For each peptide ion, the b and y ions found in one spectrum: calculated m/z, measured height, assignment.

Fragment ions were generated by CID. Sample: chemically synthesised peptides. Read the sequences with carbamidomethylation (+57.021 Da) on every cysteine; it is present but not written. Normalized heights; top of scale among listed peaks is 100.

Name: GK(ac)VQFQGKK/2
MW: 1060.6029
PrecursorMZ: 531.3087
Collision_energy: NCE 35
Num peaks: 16
228.134 61 b2+
275.208 3 y2+
327.203 35 b3+
332.229 17 y3+
417.745 14 y7++
455.261 5 b4+
458.256 2 b8++
460.288 13 y4+
502.798 12 y8++
602.330 12 b5+
607.356 43 y5+
730.388 11 b6+
735.415 73 y6+
787.410 5 b7+
834.483 100 y7+
915.505 14 b8+

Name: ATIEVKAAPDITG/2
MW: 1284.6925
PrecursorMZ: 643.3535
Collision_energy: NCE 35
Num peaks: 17
415.219 3 b4+
498.772 2 b10++
502.251 88 y5+
514.287 9 b5+
555.314 15 b11++
557.311 7 y11++
573.288 6 y6+
605.838 39 b12++
607.835 3 y12++
713.419 7 b7+
772.420 7 y8+
784.456 100 b8+
871.488 6 y9+
881.509 1 b9+
996.536 4 b10+
1000.531 4 y10+
1109.620 19 b11+

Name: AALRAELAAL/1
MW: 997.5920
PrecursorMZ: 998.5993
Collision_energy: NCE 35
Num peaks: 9
412.267 23 b4+
483.304 12 b5+
612.346 85 b6+
725.430 17 b7+
743.441 12 y7+
796.468 37 b8+
856.525 17 y8+
867.505 100 b9+
927.562 4 y9+

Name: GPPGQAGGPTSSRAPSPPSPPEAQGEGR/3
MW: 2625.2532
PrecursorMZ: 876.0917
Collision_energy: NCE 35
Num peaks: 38
309.156 1 b4+
437.214 4 b5+
470.728 7 y9++
508.251 6 b6+
565.273 3 b7+
611.297 33 y12++
617.300 5 y6+
622.294 4 b8+
659.829 1 b15++
703.345 10 b16++
738.857 1 y15++
746.343 1 y7+
751.871 3 b17++
800.397 3 b18++
816.908 4 y16++
820.395 3 b10+
843.396 10 y8+
860.424 6 y17++
903.940 5 y18++
940.448 9 y9+
940.966 5 b21++
954.464 1 y19++
994.459 2 b12+
1002.990 27 y20++
1005.487 4 b22++
1027.480 2 y10+
1031.501 23 y21++
1060.012 74 y22++
1095.530 54 y23++
1124.533 6 y11+
1150.560 4 b13+
1159.560 9 y24++
1188.070 24 y25++
1198.067 5 b26++
1221.586 9 y12+
1236.597 100 y26++
1308.618 2 y13+
1405.682 7 b16+

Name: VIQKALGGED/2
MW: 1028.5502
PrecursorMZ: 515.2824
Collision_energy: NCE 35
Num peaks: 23
213.160 19 b2+
263.087 2 y2+
270.679 1 b5++
320.109 6 y3+
327.221 2 b6++
341.218 10 b3+
345.177 2 y7++
377.130 27 y4+
384.242 5 b8++
409.206 12 y8++
448.764 100 b9++
465.748 13 y9++
469.313 4 b4+
490.214 12 y5+
540.350 5 b5+
561.251 5 y6+
653.434 50 b6+
689.346 17 y7+
710.456 9 b7+
767.477 5 b8+
817.405 59 y8+
896.520 5 b9+
930.489 6 y9+

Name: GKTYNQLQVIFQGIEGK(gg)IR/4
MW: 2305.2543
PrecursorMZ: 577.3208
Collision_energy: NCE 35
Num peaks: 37
186.124 4 b2+
265.674 1 y3++
288.203 2 y2+
294.185 1 y4++
346.672 4 b6++
358.706 1 y5++
387.884 1 y9+++
403.214 11 b7++
425.579 9 y10+++
443.759 2 y7++
450.235 8 b4+
458.602 20 y11+++
467.243 15 b8++
501.288 8 y12+++
507.788 6 y8++
516.777 16 b9++
530.341 1 y3+
538.982 10 y13+++
564.278 6 b5+
581.322 10 y9++
587.362 7 y4+
637.864 80 y10++
646.854 1 b11++
674.037 2 y16+++
687.399 100 y11++
692.336 9 b6+
707.720 6 y17+++
711.388 7 b18+++
716.405 11 y5+
739.394 2 b13++
751.428 36 y12++
805.420 6 b7+
807.970 7 y13++
829.489 2 y6+
886.510 6 y7+
933.479 4 b8+
1032.547 3 b9+

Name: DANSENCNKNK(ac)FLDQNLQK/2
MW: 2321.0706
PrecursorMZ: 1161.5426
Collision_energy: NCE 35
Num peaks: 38
388.255 6 y3+
502.298 11 y4+
517.189 3 b5+
588.325 1 y9++
630.357 55 y5+
631.232 19 b6+
659.278 3 b11++
732.812 2 b12++
745.384 36 y6+
766.415 2 y12++
789.354 2 b13++
791.262 4 b7+
846.868 4 b14++
858.468 33 y7+
903.452 39 y14++
905.305 4 b8+
910.897 2 b15++
967.919 11 b16++
1005.536 45 y8+
1011.489 20 y16++
1024.461 14 b17++
1033.400 9 b9+
1068.511 15 y17++
1088.490 8 b18++
1104.029 100 y18++
1147.443 11 b10+
1175.642 14 y9+
1289.685 36 y10+
1317.549 27 b11+
1417.780 9 y11+
1464.617 17 b12+
1531.823 10 y12+
1577.701 23 b13+
1691.853 6 y13+
1692.728 68 b14+
1805.896 5 y14+
1820.787 5 b15+
1934.939 5 y15+

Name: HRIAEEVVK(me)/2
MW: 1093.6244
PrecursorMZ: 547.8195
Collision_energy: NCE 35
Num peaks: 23
161.128 18 y1+
244.658 2 y4++
260.197 25 y2+
294.167 23 b2+
304.169 7 b5++
344.697 1 y6++
359.265 66 y3+
368.690 25 b6++
401.239 7 y7++
407.251 4 b3+
418.225 54 b7++
467.759 15 b8++
478.288 10 b4+
479.290 21 y8++
488.308 72 y4+
607.331 63 b5+
617.350 5 y5+
688.388 13 y6+
736.374 100 b6+
801.472 69 y7+
835.442 71 b7+
934.510 97 b8+
957.573 1 y8+

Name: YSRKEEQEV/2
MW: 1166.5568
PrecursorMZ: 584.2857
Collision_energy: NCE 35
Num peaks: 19
247.129 7 y2+
251.103 4 b2+
268.153 1 b4++
375.187 4 y3+
397.196 9 b6++
407.204 11 b3+
459.238 7 y7++
461.225 26 b7++
502.754 15 y8++
504.230 6 y4+
525.746 100 b8++
535.299 99 b4+
664.341 24 b5+
761.368 5 y6+
793.384 28 b6+
917.469 3 y7+
921.442 27 b7+
1004.501 2 y8+
1050.485 2 b8+

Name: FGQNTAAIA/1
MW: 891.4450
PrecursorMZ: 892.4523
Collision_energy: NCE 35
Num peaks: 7
447.199 3 b4+
548.246 4 b5+
619.283 8 b6+
688.362 3 y7+
690.321 29 b7+
745.384 1 y8+
803.405 100 b8+

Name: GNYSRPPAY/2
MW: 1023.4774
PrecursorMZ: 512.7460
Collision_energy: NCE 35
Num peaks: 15
172.072 18 b2+
182.081 18 y1+
335.135 32 b3+
350.171 2 y3+
386.690 4 b7++
422.167 28 b4+
427.214 33 y7++
447.224 100 y4+
484.235 4 y8++
578.268 86 b5+
603.325 37 y5+
675.321 2 b6+
690.357 93 y6+
843.411 25 b8+
853.420 51 y7+

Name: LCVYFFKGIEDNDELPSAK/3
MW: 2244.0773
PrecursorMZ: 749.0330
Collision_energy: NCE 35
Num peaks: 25
274.122 7 b2+
373.190 5 b3+
402.235 7 y4+
508.257 1 b8++
515.319 3 y5+
536.254 2 b4+
644.361 4 y6+
683.322 2 b5+
686.834 2 b11++
708.354 2 y13++
759.388 2 y7+
781.888 10 y14++
801.369 2 b13++
830.391 1 b6+
855.423 20 y15++
865.890 2 b14++
873.431 3 y8+
922.432 3 b15++
936.954 68 y16++
986.489 100 y17++
988.458 5 y9+
1066.504 6 y18++
1117.501 3 y10+
1128.591 2 b9+
1287.606 2 y12+